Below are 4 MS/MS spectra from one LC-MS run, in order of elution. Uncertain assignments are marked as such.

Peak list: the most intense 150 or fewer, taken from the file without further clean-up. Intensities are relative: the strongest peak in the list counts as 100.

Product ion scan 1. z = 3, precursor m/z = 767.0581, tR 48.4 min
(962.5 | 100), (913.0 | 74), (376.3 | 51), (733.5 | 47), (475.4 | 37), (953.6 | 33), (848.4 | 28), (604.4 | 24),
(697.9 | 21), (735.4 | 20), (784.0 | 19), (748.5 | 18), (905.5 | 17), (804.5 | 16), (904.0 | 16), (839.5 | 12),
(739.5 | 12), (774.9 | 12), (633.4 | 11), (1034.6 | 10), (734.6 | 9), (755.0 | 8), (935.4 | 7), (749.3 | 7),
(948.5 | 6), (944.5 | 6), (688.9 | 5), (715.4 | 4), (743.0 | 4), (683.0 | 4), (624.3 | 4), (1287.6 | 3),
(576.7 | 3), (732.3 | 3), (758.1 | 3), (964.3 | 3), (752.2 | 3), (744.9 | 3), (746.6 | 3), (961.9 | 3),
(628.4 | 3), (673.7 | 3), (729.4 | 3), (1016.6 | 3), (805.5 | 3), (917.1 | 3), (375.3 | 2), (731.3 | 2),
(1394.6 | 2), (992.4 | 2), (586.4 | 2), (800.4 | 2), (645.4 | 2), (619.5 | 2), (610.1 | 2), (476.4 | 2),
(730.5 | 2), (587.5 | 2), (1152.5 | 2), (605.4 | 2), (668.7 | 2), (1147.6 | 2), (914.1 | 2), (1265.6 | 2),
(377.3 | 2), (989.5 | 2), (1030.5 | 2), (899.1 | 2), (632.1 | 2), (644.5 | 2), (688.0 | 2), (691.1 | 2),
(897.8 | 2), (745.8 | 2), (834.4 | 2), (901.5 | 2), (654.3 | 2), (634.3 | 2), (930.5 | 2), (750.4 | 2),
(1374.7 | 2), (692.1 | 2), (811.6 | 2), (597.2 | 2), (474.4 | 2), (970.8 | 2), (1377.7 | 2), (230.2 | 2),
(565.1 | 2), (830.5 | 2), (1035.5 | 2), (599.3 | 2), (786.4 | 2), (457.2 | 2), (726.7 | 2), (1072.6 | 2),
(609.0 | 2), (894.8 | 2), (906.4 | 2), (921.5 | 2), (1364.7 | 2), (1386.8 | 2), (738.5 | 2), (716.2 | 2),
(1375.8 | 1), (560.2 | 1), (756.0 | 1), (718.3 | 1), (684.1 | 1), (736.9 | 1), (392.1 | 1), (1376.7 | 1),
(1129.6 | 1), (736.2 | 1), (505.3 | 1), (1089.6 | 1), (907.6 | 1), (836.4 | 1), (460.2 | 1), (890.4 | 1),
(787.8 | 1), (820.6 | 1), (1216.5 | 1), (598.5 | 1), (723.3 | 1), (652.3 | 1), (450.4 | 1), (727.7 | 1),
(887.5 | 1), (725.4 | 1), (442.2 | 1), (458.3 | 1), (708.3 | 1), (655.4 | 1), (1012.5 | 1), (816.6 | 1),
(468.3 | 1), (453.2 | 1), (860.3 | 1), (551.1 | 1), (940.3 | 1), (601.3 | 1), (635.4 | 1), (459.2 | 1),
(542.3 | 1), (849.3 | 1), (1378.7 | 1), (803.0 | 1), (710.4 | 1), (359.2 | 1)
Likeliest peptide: K(tmt)M(ox)EDSVGC(cam)LETAEEVK(tmt)
P(correct): 80%
Alternative assignments: (tmt)-KM(ox)EDSVGC(cam)LETAEEVK(tmt) (20%)
Localization is not certain.
Taxon: Homo sapiens
Peak identities (first sequence): 375.3 [b4 2+] | 376.3 [y1] | 377.3 [y1 iso1] | 475.4 [y2] | 476.4 [y2 iso1] | 576.7 [b8 2+] | 586.4 [y3-H2O] | 604.4 [y3] | 605.4 [y3 iso1] | 624.3 [b9-H2O 2+] | 633.4 [b9 2+] | 645.4 [y9-H2O 2+] | 683.0 [y10 2+] | 688.9 [b10-H2O 2+] | 697.9 [b10 2+] | 715.4 [y4-H2O] | 716.2 [y4-H2O iso1] | 731.3 [b4-H2O] | 733.5 [y4] | 734.6 [y4 iso1] | 739.5 [b11-H2O 2+] | 748.5 [b11 2+] | 774.9 [b12-H2O 2+] | 784.0 [b12 2+] | 804.5 [y5] | 805.5 [y5 iso1] | 839.5 [b13-H2O 2+] | 848.4 [b13 2+] | 904.0 [b14-H2O 2+] | 905.5 [y6] | 906.4 [y6 iso1] | 913.0 [b14 2+] | 935.4 [b6] | 953.6 [b15-H2O 2+] | 962.5 [b15 2+] | 992.4 [b7] | 1016.6 [y7-H2O] | 1034.6 [y7] | 1035.5 [y7 iso1] | 1147.6 [y8] | 1152.5 [b8] | 1394.6 [b10]

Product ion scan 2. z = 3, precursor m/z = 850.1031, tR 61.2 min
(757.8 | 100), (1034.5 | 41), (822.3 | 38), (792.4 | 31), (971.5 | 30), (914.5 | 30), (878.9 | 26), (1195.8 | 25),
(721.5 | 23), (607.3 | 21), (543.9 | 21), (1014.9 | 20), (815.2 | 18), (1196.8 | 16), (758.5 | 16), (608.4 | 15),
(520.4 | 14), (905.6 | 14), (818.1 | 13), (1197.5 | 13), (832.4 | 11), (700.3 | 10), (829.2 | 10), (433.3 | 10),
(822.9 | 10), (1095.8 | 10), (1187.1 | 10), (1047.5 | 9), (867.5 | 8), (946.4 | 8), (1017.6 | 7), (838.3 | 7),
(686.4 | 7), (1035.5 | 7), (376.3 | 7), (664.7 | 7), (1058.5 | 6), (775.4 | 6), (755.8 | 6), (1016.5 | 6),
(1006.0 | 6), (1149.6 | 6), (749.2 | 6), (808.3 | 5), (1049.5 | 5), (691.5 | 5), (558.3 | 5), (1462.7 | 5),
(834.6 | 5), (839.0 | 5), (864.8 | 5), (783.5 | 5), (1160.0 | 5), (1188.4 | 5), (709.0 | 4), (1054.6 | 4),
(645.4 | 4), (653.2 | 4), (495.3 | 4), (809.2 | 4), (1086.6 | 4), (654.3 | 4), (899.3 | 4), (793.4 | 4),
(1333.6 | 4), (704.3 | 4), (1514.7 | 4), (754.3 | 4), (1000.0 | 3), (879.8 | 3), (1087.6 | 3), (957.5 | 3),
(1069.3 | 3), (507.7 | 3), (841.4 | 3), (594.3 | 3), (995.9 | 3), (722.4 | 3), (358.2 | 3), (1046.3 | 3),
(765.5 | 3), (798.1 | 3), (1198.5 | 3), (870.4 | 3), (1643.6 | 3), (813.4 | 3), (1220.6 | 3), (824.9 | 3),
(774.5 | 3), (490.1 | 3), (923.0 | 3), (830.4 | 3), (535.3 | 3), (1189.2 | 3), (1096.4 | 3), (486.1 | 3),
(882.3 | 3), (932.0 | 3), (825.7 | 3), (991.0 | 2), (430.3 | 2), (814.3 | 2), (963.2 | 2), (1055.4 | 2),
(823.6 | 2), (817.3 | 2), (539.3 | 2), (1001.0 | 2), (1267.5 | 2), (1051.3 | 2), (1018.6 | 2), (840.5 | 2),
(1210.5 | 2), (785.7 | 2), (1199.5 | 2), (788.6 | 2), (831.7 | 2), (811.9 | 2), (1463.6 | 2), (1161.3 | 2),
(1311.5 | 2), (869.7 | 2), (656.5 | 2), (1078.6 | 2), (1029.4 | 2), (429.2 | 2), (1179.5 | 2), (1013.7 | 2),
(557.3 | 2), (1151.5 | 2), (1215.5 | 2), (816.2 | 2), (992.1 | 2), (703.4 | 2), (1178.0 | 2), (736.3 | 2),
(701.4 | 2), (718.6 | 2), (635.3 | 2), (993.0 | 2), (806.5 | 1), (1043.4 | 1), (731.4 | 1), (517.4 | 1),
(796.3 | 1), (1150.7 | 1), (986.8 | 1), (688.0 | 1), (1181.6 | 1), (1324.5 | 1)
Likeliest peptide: (tmt)-Q(deam)AQQERDELADEIANSSGK(tmt)
P(correct): 70%
Alternative assignments: (tmt)-QAQ(deam)QERDELADEIANSSGK(tmt) (30%)
Localization is not certain.
Taxon: Homo sapiens
Peak identities (first sequence): 376.3 [y1] | 430.3 [b2] | 433.3 [y2] | 520.4 [y3] | 543.9 [b7 2+] | 558.3 [b3] | 607.3 [y4] | 686.4 [b4] | 700.3 [b10 2+] | 704.3 [y5-NH3] | 721.5 [y5] | 722.4 [y5 iso1] | 757.8 [b11 2+] | 775.4 [y6-NH3] | 792.4 [y6] | 793.4 [y6 iso1] | 822.3 [b12 2+] | 867.5 [y14 2+] | 878.9 [b13 2+] | 905.6 [y7] | 914.5 [b14 2+] | 932.0 [y15 2+] | 971.5 [b6 or b15 2+] | 1014.9 [b16 2+] | 1016.5 [y8-H2O] | 1017.6 [y8-NH3] | 1018.6 [y8-NH3 iso1] | 1034.5 [y8] | 1035.5 [y8 iso1] | 1095.8 [y18 2+] | 1149.6 [y9] | 1150.7 [y9 iso1] | 1197.5 [b8-H2O] | 1198.5 [b8-H2O iso1] | 1220.6 [y10] | 1333.6 [y11] | 1462.7 [y12] | 1463.6 [y12 iso1] | 1514.7 [b11]

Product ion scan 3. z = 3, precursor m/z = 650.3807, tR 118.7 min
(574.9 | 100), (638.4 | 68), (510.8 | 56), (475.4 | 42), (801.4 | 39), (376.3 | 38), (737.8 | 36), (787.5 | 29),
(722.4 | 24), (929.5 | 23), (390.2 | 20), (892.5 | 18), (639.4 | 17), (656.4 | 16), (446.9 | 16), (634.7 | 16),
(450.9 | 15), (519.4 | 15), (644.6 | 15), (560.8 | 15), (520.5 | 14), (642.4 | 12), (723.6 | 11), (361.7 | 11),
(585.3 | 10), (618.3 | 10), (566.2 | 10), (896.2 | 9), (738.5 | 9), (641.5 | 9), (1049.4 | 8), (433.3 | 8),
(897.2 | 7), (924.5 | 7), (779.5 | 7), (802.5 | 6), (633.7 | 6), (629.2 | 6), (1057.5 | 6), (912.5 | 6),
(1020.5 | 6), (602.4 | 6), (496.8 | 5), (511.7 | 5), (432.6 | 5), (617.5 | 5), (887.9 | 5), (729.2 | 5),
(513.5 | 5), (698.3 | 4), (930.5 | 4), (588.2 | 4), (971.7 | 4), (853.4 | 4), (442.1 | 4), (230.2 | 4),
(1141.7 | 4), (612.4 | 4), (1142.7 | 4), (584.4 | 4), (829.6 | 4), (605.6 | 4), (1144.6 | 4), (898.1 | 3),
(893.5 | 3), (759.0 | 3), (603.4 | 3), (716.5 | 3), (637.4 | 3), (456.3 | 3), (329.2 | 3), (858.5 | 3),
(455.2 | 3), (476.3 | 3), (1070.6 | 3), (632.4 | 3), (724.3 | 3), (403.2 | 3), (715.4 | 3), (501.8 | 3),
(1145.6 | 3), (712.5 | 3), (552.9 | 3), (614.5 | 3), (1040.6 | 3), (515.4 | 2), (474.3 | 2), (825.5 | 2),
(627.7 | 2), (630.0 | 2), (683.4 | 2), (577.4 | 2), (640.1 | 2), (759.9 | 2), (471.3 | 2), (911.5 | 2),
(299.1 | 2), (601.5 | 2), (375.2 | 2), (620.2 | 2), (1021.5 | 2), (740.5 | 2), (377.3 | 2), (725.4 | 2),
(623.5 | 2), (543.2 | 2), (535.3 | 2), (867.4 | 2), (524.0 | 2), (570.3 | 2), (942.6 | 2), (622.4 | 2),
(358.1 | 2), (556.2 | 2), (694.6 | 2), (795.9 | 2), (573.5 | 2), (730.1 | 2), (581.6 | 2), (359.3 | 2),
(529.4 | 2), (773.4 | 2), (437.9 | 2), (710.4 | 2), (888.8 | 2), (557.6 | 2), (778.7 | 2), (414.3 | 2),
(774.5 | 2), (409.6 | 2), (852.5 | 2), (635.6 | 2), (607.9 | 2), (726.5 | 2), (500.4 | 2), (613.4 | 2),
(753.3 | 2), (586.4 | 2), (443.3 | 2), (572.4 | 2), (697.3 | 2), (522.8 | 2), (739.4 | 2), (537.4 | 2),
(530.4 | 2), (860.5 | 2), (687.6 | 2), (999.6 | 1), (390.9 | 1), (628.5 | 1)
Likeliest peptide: (tmt)-LT(fo)LHGLQQYYVK(tmt)
P(correct): 85%
Alternative assignments: none found
Error: +0.8 ppm | Bond coverage: 9 of 11
Peak identities: 361.7 [b4 2+] | 376.3 [y1] | 377.3 [y1 iso1] | 390.2 [b5 2+] | 446.9 [b6 2+] | 475.4 [y2] | 476.3 [y2 iso1] | 510.8 [b7 2+] | 574.9 [b8 2+] | 585.3 [b3] | 586.4 [b3 iso1] | 638.4 [y3] | 639.4 [y3 iso1] | 644.6 [prec-H2O 3+] | 656.4 [b9 2+] | 722.4 [b4] | 737.8 [b10 2+] | 779.5 [b5] | 787.5 [b11 2+] | 801.4 [y4] | 802.5 [y4 iso1] | 892.5 [b6] | 893.5 [b6 iso1] | 911.5 [y5-H2O] | 912.5 [y5-NH3] | 929.5 [y5] | 930.5 [y5 iso1] | 1020.5 [b7] | 1021.5 [b7 iso1] | 1057.5 [y6]

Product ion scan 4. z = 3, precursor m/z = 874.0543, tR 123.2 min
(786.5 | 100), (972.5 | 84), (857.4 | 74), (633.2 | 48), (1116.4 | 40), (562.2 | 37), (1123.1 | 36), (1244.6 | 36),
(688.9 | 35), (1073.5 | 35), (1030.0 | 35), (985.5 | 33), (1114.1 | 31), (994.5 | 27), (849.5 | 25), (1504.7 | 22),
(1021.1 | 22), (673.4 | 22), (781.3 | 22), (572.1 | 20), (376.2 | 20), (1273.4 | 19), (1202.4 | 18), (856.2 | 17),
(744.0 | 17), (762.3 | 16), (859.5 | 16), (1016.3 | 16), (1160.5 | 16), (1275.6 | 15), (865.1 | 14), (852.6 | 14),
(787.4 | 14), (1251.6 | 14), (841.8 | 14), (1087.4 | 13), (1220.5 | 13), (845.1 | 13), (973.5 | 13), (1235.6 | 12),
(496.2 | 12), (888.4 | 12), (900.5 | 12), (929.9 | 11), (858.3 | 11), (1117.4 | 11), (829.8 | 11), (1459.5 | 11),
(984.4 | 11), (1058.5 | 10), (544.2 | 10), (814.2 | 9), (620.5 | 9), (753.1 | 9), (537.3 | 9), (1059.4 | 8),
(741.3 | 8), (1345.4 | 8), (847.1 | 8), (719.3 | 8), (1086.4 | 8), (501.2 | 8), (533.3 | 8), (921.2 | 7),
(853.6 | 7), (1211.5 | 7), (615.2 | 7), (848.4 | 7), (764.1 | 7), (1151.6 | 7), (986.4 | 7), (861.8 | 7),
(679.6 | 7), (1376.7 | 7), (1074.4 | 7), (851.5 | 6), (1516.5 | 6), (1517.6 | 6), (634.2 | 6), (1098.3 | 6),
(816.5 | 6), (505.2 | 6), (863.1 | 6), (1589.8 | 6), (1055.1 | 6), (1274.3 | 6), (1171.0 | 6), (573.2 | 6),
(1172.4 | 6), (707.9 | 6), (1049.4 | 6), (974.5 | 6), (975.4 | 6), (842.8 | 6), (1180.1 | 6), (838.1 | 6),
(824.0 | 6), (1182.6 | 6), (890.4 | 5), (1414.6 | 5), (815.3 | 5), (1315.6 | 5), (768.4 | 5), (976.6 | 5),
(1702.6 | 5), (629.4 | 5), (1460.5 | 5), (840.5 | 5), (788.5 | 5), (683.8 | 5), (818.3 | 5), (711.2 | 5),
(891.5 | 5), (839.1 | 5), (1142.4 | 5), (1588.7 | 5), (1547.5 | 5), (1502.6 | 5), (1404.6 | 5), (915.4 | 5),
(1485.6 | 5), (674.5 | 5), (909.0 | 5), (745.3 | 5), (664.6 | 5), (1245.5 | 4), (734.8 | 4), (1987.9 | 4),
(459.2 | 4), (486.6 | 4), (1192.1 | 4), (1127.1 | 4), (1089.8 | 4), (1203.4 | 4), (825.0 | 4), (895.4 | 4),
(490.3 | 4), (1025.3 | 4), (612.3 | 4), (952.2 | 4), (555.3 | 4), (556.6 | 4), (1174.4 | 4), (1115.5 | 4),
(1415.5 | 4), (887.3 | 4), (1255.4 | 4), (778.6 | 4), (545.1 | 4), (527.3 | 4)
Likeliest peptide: (tmt)-DNLTLWTSDTQGD(-h2o)EAEAGEGGEN
P(correct): 75%
Alternative assignments: (tmt)-DNLTLWTSDT(-h2o)QGDEAEAGEGGEN (5%)
Localization is not certain.
Peak identities (first sequence): 376.2 [y4] | 459.2 [b2] | 505.2 [y5] | 537.3 [b7 2+] | 544.2 [y6-H2O] | 545.1 [y6-H2O iso1] | 555.3 [b3-NH3] | 562.2 [y6] | 615.2 [y7-H2O] | 633.2 [y7] | 634.2 [y7 iso1] | 673.4 [b4] | 674.5 [b4 iso1] | 688.9 [b10 2+] | 744.0 [b11-H2O 2+] | 753.1 [b11 2+] | 762.3 [y8] | 781.3 [b12 2+] | 786.5 [b5] | 787.4 [b5 iso1] | 829.8 [b13 2+] | 929.9 [b15 2+] | 972.5 [b6] | 973.5 [b6 iso1] | 985.5 [b16-H2O 2+] | 994.5 [b16 2+] | 1021.1 [b17-H2O 2+] | 1030.0 [b17 2+] | 1058.5 [b18 2+] | 1073.5 [b7] | 1074.4 [b7 iso1] | 1098.3 [y12-H2O] | 1114.1 [b19-H2O 2+] | 1116.4 [y12] | 1117.4 [y12 iso1] | 1123.1 [b19 2+] | 1151.6 [b20 2+] | 1160.5 [b8] | 1180.1 [b21 2+] | 1235.6 [b22-H2O 2+] | 1244.6 [b22 2+ or y13] | 1275.6 [b9] | 1345.4 [y14] | 1376.7 [b10] | 1504.7 [b11] | 1547.5 [y16] | 1987.9 [b16]

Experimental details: Sample from Homo sapiens. Conditions of this sample: run type: fraction series; strain: Jurkat; material: cells; health: T-cell acute lymphoblastic leukemia cell line; time: 4 hours; tmt channels: vehicle (DMSO) x3, ALV1 1 µM, ALV2 1 µM; fraction: 4. Protein digestion was performed with trypsin. Setup: Orbitrap Fusion Lumos, CID. Low-resolution MS/MS; allow 0.5 m/z on fragment masses.